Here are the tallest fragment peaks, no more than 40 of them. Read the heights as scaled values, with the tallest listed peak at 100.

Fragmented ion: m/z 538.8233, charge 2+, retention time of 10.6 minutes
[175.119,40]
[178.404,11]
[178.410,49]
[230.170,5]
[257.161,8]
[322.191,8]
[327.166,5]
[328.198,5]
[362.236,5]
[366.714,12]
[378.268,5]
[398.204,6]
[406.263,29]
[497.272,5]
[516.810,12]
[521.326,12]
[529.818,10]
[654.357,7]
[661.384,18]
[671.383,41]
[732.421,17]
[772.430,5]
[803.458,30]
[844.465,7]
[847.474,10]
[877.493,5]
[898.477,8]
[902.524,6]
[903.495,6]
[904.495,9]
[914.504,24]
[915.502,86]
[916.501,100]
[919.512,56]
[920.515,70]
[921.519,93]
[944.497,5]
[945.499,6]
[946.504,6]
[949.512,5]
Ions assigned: 175.12 = y1; 257.16 = y2-NH3; 327.17 = int PSAA; 328.20 = y3-NH3; 378.27 = a1; 398.20 = int PSAAA; 406.26 = b1; 497.27 = int PSAAAV; 529.82 = p-H2O 2+; 654.36 = y7-NH3; 661.38 = b4; 671.38 = y7; 732.42 = b5; 803.46 = b6; 902.52 = b7
What it could be:
1) [TMTpro]-TPSAAAVR, near certain, 99%
PTMs: a TMTpro tag on the N-terminus
Calculated mass: 1075.6310 Da
Explained intensity: 27%
Bond coverage: 5 of 7
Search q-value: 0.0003
From protein: Sororin (CDCA5, Q96FF9)
Residues: 48-55

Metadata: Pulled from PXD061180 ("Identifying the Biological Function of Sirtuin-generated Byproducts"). The sample was taken from Homo sapiens. Experimental condition: strain: HCT116; material: cell lysate; extract: soluble fraction after 48-58 °C heat gradient; multiplexed treatments: water control, O-acetyl-ADP-ribose, ADP-ribose, nicotinamide, NAD, AMP (1 mM each). Protease used: trypsin. Run on Orbitrap Fusion Lumos, fragmented with HCD.